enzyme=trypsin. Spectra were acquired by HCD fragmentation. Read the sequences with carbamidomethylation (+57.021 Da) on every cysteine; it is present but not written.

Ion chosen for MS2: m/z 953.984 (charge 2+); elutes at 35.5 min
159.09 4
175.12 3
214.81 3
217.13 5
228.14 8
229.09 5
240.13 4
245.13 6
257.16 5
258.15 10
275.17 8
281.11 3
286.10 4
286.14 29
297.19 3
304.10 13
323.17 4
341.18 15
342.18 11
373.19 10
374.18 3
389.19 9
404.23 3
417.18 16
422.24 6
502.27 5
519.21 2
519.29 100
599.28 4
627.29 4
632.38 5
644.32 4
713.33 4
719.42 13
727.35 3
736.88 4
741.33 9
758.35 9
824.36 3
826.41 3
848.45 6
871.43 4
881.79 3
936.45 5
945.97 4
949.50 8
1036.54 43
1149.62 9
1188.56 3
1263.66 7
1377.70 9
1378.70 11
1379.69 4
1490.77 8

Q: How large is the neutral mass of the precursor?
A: The value is 1905.953 Da, the product of (m/z − 1.00728) and 2.

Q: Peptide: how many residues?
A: 17 residues.

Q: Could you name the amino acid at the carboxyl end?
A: K, lysine.

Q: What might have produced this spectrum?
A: IDGMLNNISTESLPFQK
Assignment confidence: 0.99

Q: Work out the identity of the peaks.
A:
* 275.17 = y2
* 422.24 = y3
* 519.29 = y4
* 632.38 = y5
* 719.42 = y6
* 848.45 = y7
* 949.50 = y8
* 1036.54 = y9
* 1149.62 = y10
* 1263.66 = y11
* 1377.70 = y12
* 1490.77 = y13
* 286.14 = b3
* 417.18 = b4
* 644.32 = b6
* 758.35 = b7
* 871.43 = b8
* 1188.56 = b11
* 257.16 = y2-H2O
* 502.27 = y4-NH3
* 736.88 = y13-H2O++
* 741.33 = b7-NH3
* 258.15 = a3
* 389.19 = a4
* 217.13 = int PF-CO
* 228.14 = int LN
* 229.09 = int NN
* 245.13 = int PF
* 304.10 = int DGM
* 342.18 = int LNN
* 373.19 = int PFQ
* 1378.70 = y12 13C

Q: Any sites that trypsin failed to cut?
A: None were missed.

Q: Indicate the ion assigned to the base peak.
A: The peak at m/z 519.29 is assigned to y4, which represents the last 4 residues (PFQK), charge 1+.

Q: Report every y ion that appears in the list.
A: y2, y3, y4, y5, y6, y7, y8, y9, y10, y11, y12 and y13.